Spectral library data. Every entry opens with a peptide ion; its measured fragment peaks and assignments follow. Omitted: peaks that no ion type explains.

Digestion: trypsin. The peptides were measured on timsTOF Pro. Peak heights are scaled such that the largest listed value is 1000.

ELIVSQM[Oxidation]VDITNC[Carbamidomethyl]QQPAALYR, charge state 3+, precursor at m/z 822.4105
[1434.720, 37] <y12>,
[1321.635, 98] <y11>,
[1220.577, 101] <y10>,
[1031.496, 79] <b9>,
[946.511, 149] <y8>,
[916.482, 39] <b8>,
[818.449, 303] <y7>,
[801.415, 39] <y7-NH3>,
[799.409, 63] <b7-H2O>,
[690.391, 1000] <y6>,
[670.377, 56] <b6>,
[652.360, 42] <b6-H2O>,
[593.339, 51] <y5>,
[542.315, 49] <b5>,
[522.300, 101] <y4>,
[455.286, 102] <b4>,
[451.264, 55] <y3>,
[356.216, 97] <b3>,
[338.203, 46] <b3-H2O>,
[338.181, 82] <y2>
Confidence: 0.99

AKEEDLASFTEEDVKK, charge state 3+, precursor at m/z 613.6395
[1153.569, 82] <y10>,
[1082.538, 400] <y9>,
[995.501, 241] <y8>,
[848.432, 1000] <y7>,
[844.403, 323] <b8>,
[826.391, 226] <b8-H2O>,
[816.409, 80] <a8>,
[747.386, 624] <y6>,
[739.361, 56] <b7-H2O>,
[729.368, 230] <y6-H2O>,
[686.335, 603] <b6>,
[668.326, 128] <b6-H2O>,
[618.345, 420] <y5>,
[573.250, 527] <b5>,
[502.210, 52] <int. KEED>,
[496.242, 55] <b9++>,
[489.304, 104] <y4>,
[487.199, 73] <int. EEDL>,
[475.166, 161] <int. TEED>,
[472.236, 65] <int. EDVK>,
[458.223, 102] <b4>,
[440.209, 107] <b4-H2O>,
[374.277, 384] <y3>,
[374.115, 295] <int. EED>,
[365.193, 61] <y6-H2O++>,
[329.179, 246] <b3>
Confidence: 0.99

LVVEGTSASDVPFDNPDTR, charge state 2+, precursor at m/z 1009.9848
[2018.961, 1000] <parent>,
[1806.808, 125] <y17>,
[1334.598, 29] <y12 M+1>,
[1333.591, 29] <y12>,
[1262.556, 40] <y11>,
[1175.525, 105] <y10>,
[1060.506, 98] <y9>,
[1058.535, 117] <b11>,
[1040.526, 60] <b11-H2O>,
[961.435, 911] <y8>,
[959.465, 156] <b10>,
[953.448, 22] <y18++>,
[844.427, 36] <b9>,
[826.423, 41] <b9-H2O>,
[757.410, 95] <b8>,
[739.394, 65] <b8-H2O>,
[717.305, 97] <y6>,
[686.369, 28] <b7>,
[668.359, 43] <b7-H2O>,
[602.287, 126] <y5>,
[581.337, 26] <b6-H2O>,
[498.290, 71] <b5>,
[488.244, 164] <y4>,
[471.216, 28] <y4-NH3>,
[441.268, 77] <b4>
Confidence: 0.99